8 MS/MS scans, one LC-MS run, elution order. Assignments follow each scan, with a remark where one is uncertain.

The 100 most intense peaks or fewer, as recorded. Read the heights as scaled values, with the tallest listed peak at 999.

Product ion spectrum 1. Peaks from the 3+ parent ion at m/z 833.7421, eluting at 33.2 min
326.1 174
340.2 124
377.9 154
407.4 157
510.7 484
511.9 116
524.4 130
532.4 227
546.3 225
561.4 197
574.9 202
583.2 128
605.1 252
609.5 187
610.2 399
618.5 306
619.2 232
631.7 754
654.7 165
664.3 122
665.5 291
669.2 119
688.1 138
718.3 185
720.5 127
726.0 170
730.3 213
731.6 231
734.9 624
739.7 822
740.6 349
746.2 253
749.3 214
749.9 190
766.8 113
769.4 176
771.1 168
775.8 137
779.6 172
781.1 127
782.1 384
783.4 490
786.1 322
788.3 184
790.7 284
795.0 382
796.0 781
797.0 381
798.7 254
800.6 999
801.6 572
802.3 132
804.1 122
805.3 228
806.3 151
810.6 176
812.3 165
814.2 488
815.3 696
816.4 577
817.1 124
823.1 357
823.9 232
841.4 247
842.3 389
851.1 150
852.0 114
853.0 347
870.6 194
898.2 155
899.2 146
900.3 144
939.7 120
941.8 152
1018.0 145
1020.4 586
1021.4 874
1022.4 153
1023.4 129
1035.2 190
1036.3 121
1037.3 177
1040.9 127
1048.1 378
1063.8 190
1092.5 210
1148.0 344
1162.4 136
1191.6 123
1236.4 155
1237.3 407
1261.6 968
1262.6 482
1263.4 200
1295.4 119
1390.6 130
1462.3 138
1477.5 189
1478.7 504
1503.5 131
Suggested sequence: DEIISSM(+15.99)DNPDNEIVLYLMLR via the M+3 peak
P(correct): 0.15
Close rivals: SPSSPYSVETPYGFHLDLDFLK, probability 0.10
The fragments do not clearly separate these candidates.
Measured neutral mass: 2498.204 Da (M+3 peak)
Matched peaks for the first candidate: 532.4 y4, 1020.4 y8, 853.0 y14²⁺, 1021.4 b9, 340.2 b3-H2O, 1022.4 b9 13C

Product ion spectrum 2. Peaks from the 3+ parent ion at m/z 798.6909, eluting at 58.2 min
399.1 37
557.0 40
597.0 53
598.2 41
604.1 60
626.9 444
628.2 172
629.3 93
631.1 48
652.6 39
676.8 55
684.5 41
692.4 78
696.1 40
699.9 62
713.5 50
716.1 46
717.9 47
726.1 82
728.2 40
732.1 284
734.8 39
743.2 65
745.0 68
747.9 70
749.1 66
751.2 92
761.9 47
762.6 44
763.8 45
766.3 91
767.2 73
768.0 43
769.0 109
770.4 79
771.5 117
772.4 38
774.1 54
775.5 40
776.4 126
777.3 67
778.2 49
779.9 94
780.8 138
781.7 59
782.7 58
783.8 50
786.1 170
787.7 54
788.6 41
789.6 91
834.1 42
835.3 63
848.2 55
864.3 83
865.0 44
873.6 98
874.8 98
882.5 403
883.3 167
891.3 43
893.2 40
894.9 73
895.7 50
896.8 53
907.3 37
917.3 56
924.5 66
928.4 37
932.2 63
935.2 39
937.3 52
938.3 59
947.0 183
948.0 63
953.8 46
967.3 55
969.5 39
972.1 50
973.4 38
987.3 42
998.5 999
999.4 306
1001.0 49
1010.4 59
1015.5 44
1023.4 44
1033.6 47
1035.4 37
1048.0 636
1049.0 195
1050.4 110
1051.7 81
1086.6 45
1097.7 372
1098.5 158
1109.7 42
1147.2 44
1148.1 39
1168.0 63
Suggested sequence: VTVVCEPEDYAGVAAEMHGSDSK
P(correct): 0.85
Formula: C100H156N26O38S2; Precursor mass error: -0.3 ppm; Measured neutral mass: 2393.051 Da; Order taken from the database: V1-T2, P7-K23
Matched peaks: 882.5 y17²⁺, 947.0 y18²⁺ +E, 998.5 y19²⁺ +C, 1048.0 y20²⁺ +V, 1097.7 y21²⁺ +V, 732.1 y21³⁺

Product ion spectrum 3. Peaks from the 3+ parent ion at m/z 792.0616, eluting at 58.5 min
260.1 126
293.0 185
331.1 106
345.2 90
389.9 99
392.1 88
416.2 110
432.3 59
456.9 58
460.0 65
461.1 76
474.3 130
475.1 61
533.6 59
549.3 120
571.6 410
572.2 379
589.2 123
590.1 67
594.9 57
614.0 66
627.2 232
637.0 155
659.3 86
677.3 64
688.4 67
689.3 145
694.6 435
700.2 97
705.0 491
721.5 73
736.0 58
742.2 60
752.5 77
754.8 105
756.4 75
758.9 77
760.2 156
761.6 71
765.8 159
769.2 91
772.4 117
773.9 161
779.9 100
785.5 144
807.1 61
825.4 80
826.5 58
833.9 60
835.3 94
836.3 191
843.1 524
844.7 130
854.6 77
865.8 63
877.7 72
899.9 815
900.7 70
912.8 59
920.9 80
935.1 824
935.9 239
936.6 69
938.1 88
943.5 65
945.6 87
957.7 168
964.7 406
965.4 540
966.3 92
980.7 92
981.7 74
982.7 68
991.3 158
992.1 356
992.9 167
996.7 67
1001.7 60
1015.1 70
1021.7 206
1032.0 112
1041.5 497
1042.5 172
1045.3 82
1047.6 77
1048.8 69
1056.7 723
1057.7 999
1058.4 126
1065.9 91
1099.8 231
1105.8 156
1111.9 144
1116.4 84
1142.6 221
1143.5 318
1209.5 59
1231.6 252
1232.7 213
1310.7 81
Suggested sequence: YEVLALLYHEPPEDDKASQR via the M+1 peak
P(correct): 0.70
Close rivals: YEVLALLYHEPPEDDKASQ(+0.98)R, probability 0.15
Measured neutral mass: 2373.163 Da (M+1 peak)
Matched peaks for the first candidate: 461.1 y4, 589.2 y5 +K, 1045.3 y9, 1142.6 y10 +P, 571.6 y10²⁺, 705.0 y12²⁺ +HE, 843.1 y14²⁺ +LY, 899.9 y15²⁺ +L, 935.1 y16²⁺ +A, 1041.5 y18²⁺ +VL, 694.6 y18³⁺, 1105.8 y19²⁺ +E, 293.0 b2 +YE, 392.1 b3 +V, 689.3 b6 +LAL, 965.4 b8 +LY, 1231.6 b10 +HE, 835.3 b14²⁺, 1310.7 b11-H2O, 966.3 b8 13C, 1232.7 b10 13C

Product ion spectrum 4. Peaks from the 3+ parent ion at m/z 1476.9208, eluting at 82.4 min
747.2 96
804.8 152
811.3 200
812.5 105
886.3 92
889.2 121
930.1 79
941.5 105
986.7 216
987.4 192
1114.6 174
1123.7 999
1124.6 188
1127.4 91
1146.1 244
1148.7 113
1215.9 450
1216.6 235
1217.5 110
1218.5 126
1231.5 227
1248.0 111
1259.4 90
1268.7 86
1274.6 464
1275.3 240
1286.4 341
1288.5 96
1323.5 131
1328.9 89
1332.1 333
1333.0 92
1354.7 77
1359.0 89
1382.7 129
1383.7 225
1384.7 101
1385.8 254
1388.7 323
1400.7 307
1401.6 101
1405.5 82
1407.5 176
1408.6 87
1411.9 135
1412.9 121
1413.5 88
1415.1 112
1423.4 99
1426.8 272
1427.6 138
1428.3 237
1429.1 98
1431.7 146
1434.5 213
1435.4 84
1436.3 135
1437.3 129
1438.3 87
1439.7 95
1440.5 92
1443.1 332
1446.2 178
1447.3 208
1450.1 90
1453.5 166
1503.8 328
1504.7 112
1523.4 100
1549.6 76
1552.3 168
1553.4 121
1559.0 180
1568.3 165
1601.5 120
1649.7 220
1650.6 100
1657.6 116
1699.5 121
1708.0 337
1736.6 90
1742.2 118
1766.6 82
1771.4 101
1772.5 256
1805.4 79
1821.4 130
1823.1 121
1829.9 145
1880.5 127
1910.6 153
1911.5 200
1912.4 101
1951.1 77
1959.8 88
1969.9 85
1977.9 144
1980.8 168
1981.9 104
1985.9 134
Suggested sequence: LYSEDYDEDYEDDLDSGNWMDSYDSTSNDVHMYLPTK via the M+1 peak
P(correct): 0.35
Close rivals: LYSEDYDEDYEDDLDSGNWMDSYDSTSN(+0.98)DVHMYLPTK, probability 0.20
Either deamidation, or the instrument picked a heavier isotope.
Measured neutral mass: 4427.741 Da (M+1 peak)
Matched peaks for the first candidate: 1274.6 y22²⁺, 1332.1 y23²⁺ +D, 1388.7 y24²⁺ +L, 1446.2 y25²⁺ +D, 1503.8 y26²⁺ +D, 1568.3 y27²⁺ +E, 1649.7 y28²⁺ +Y, 886.3 b7, 1286.4 b21²⁺, 1985.9 b33²⁺

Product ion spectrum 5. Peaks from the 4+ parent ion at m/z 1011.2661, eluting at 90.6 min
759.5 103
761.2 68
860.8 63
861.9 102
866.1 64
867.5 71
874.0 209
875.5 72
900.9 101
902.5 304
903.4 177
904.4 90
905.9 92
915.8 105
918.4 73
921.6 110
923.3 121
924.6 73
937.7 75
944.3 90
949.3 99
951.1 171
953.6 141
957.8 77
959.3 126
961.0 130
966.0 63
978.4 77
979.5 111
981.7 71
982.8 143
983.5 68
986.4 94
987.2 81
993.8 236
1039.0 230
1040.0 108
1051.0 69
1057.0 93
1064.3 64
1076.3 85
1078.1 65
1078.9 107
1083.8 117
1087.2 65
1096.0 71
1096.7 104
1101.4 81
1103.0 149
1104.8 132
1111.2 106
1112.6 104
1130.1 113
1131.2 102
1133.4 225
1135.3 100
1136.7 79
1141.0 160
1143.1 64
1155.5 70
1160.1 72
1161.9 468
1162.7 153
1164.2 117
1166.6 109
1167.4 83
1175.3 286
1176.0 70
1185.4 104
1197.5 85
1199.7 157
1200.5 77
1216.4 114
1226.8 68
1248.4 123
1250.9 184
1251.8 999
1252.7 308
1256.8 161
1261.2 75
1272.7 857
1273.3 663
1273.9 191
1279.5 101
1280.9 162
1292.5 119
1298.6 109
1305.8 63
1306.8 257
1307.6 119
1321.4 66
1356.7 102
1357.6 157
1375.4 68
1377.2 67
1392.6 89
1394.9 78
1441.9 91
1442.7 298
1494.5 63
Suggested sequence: LLYECNPVAYIIEQAGGMATTGTQPVLDVKPESIHQR
P(correct): 0.99
Formula: C178H285N47O56S2; Precursor mass error: +0.3 ppm; Measured neutral mass: 4041.035 Da; Order taken from the database: Y3-Y10, I12-E13, Q14-A15, A19-T21, G22-R37
Matched peaks: 902.5 y16²⁺, 1039.0 y19²⁺ +ATT, 1104.8 y20²⁺ +M, 1133.4 y21²⁺ +G, 1161.9 y22²⁺ +G, 1261.2 y24²⁺ +QA, 1272.7 y35³⁺, 1166.6 b10, 1279.5 b11 +I, 983.5 b18²⁺

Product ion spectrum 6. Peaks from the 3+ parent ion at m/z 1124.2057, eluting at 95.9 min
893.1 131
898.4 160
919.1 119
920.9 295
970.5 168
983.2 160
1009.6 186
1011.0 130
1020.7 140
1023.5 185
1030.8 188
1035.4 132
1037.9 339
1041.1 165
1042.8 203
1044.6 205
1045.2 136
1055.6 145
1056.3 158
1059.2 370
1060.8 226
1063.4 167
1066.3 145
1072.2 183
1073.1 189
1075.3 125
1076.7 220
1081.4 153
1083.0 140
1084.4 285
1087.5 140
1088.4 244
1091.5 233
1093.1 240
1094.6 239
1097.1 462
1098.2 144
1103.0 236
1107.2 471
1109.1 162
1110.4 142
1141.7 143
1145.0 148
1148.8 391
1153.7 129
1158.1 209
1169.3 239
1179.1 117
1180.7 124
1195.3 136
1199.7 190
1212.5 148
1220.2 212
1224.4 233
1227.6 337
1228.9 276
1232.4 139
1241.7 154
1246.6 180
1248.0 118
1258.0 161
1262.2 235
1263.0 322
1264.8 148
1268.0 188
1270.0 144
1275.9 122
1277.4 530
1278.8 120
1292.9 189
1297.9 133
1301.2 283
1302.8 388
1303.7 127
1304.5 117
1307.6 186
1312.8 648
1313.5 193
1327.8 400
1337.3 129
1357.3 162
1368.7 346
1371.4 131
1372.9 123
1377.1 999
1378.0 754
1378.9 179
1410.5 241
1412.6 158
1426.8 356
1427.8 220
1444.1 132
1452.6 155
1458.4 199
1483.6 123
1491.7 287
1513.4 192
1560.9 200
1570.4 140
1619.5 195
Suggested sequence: EMQEVETNLQEVVFDYLHATAYQNTALGR via the M+1 peak
P(correct): 0.90
Formula: C147H225N39O50S; Measured neutral mass: 3369.595 Da (M+1 peak); Order taken from the database: E1-E4, N8-L9, Q10-V12, F14-L17, T20-A26, L27-R29
Matched peaks: 1094.6 y10, 1302.8 y12 +HA, 920.9 y16²⁺, 970.5 y17²⁺ +V, 1148.8 y20²⁺ +QEV, 1262.2 y22²⁺ +NL, 1312.8 y23²⁺ +T, 1377.1 y24²⁺ +E, 1426.8 y25²⁺ +V, 1103.0 b18²⁺, 1513.4 b26²⁺, 1303.7 y12 13C

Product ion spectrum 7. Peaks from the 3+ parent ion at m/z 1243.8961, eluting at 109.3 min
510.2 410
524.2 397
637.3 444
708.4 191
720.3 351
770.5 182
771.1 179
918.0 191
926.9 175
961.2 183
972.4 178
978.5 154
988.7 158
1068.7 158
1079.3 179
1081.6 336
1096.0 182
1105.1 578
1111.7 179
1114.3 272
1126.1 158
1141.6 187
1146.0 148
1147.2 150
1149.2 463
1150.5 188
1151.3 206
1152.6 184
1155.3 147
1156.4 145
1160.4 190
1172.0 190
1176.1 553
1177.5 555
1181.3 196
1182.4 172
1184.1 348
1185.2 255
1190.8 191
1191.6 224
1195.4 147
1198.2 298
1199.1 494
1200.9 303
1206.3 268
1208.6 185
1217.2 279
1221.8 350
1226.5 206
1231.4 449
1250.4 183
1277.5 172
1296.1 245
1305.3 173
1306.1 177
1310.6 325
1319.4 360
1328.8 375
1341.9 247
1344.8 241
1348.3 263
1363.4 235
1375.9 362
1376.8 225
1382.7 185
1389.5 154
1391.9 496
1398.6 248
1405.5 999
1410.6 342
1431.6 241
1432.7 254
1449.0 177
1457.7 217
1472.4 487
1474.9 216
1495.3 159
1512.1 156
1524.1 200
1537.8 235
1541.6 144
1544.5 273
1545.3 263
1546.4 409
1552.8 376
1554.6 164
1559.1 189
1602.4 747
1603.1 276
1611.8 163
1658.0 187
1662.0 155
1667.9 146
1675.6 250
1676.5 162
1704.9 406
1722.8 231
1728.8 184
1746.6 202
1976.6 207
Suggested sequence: FMLNGALTIGTM(+15.99)DGANVEMAEEAGEENFFIFGMR via the M+1 peak
P(correct): 0.40
Close rivals: FM(+15.99)LNGALTIGTMDGANVEMAEEAGEENFFIFGMR via the M+1 peak, probability 0.25; FMLNGALTIGTMDGANVEM(+15.99)AEEAGEENFFIFGMR via the M+1 peak, probability 0.10
The site of the modification is ambiguous.
Measured neutral mass: 3728.666 Da (M+1 peak)
Matched peaks for the first candidate: 510.2 y4, 770.5 y6 +FI, 1160.4 y9 +ENF, 1546.4 y13, 1675.6 y14 +E, 1746.6 y15 +A, 1146.0 y20²⁺, 1722.8 b17, 1728.8 y15-H2O, 1676.5 y14 13C

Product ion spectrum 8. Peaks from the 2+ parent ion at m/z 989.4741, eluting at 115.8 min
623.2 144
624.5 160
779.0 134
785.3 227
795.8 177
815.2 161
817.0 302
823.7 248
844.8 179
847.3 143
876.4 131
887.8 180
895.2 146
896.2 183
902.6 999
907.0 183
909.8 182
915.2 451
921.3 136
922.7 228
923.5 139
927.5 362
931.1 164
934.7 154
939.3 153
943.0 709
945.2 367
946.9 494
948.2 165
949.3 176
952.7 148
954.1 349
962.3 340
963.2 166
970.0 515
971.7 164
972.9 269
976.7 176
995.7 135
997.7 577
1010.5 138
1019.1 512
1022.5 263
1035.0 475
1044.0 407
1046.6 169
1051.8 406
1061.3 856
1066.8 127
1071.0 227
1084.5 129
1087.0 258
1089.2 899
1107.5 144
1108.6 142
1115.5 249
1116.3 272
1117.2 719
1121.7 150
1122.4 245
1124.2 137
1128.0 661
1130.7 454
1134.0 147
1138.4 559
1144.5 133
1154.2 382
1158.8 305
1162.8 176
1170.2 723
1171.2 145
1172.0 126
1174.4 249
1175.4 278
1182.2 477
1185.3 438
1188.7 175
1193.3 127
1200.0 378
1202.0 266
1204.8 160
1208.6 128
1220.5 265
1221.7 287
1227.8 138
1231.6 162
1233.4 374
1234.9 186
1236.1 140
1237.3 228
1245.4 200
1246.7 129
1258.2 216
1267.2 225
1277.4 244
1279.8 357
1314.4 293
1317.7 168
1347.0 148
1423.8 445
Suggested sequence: SSSLRQPSVTSMTM(+15.99)YTGK via the M+1 peak
P(correct): 0.20
Close rivals: SSSLRQPSVTSM(+15.99)TMYTGK via the M+1 peak, probability 0.15
The site of the modification is ambiguous.
Measured neutral mass: 1976.934 Da (M+1 peak)
Matched peaks for the first candidate: 847.3 y7, 934.7 y8 +S, 1221.7 y11 +SVT, 1130.7 b11

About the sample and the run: The proteins underwent trypsin digestion. The spectra were recorded with CID fragmentation. Low-resolution MS/MS; allow 0.5 m/z on fragment masses.